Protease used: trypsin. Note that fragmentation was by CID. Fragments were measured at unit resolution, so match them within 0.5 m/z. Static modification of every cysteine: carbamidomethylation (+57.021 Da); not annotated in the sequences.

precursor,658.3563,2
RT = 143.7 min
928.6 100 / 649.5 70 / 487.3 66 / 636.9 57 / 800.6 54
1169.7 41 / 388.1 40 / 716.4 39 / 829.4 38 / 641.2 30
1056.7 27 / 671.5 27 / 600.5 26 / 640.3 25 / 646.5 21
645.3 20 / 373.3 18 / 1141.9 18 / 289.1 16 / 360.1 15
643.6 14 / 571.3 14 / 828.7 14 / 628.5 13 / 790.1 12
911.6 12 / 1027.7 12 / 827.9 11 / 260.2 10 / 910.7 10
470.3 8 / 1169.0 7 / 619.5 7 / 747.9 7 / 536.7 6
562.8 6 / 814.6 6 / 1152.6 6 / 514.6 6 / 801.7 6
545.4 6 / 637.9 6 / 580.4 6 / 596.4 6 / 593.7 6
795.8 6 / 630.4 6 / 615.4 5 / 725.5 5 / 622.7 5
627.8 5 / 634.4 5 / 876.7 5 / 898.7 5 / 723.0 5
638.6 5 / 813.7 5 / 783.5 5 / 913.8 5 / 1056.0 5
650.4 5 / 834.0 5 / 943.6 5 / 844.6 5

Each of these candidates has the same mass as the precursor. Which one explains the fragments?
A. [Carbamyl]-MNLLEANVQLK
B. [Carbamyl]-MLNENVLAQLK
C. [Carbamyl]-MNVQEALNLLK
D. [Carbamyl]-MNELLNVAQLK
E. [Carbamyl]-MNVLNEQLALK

Option C: [Carbamyl]-MNVQEALNLLK. Count the b and y ions that match: 13 for A, 10 for B, 19 for C, 11 for D and 11 for E.

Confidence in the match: very likely
Peak identities: y2 +LK (260.2), y3 +L (373.3), y4 +N (487.3), y5 +L (600.5), y6 +A (671.5), y7 +E (800.6), y8 +Q (928.6), y9 +V (1027.7), y10 +N (1141.9), y10(2+) (571.3), b2 +[Carbamyl]-MN (289.1), b3 +V (388.1), b5 +QE (645.3), b6 +A (716.4), b7 +L (829.4), b8 +N (943.6), b9 +L (1056.7), b10 +L (1169.7), y4-17 (470.3), y7-17 (783.5), y8-18 (910.7), y8-17 (911.6), b10-17 (1152.6), a3 (360.1), precursor-18(2+) (649.5), y7 isotope (801.7)